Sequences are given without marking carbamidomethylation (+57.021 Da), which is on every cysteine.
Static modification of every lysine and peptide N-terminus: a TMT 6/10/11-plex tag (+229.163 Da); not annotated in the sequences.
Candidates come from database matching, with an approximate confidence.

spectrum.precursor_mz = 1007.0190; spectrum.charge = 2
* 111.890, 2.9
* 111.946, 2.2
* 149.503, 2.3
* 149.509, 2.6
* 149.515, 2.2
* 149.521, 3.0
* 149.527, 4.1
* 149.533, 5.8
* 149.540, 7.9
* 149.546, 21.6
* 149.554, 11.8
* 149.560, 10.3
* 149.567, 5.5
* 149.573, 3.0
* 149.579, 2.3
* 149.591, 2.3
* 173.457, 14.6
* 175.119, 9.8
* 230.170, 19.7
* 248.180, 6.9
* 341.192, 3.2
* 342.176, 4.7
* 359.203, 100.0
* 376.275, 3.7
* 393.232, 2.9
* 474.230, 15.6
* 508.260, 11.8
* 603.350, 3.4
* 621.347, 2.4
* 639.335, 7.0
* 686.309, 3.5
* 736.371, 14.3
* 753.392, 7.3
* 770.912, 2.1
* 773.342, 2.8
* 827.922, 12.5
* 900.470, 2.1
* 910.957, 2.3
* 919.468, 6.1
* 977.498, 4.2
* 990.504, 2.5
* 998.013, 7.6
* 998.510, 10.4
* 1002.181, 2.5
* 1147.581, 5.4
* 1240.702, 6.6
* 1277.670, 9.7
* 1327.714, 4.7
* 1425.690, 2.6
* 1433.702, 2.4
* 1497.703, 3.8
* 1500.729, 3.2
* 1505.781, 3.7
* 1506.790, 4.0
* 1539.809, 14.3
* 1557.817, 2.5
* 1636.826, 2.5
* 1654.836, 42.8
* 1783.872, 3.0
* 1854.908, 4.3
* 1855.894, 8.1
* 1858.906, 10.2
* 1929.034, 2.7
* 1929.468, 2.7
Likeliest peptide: YDLDFKSPDDPSR
Assignment confidence: secure, 99%
Modified residues: only the fixed ones; Calculated mass: 2012.0257 Da; Precursor error: -1.1 ppm; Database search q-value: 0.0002; Protein match: Alpha-enolase (ENO1, P06733); Species: Homo sapiens
Fragment ions:
175.119	y1
230.170	whole tag
341.192	y3-H2O
342.176	y3-NH3
359.203	y3
393.232	b1
474.230	y4
508.260	b2
621.347	b3
639.335	y9++
686.309	y6
736.371	b4
753.392	y11++
773.342	y7
827.922	b10++
910.957	b12-H2O++
998.013	precursor-H2O++
998.510	precursor-NH3++
1240.702	b6
1277.670	y9
1505.781	y11
1506.790	y11 iso1
1539.809	b9
1636.826	b10-H2O
1654.836	b10

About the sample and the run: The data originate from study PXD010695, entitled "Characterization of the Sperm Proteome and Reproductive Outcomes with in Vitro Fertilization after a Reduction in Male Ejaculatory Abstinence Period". Source organism: Homo sapiens. Conditions of this sample: material: sperm from semen; clinical group: normal. Proteins were subjected to digestion with trypsin. Tandem mass spectra were obtained on Orbitrap Fusion by means of HCD fragmentation.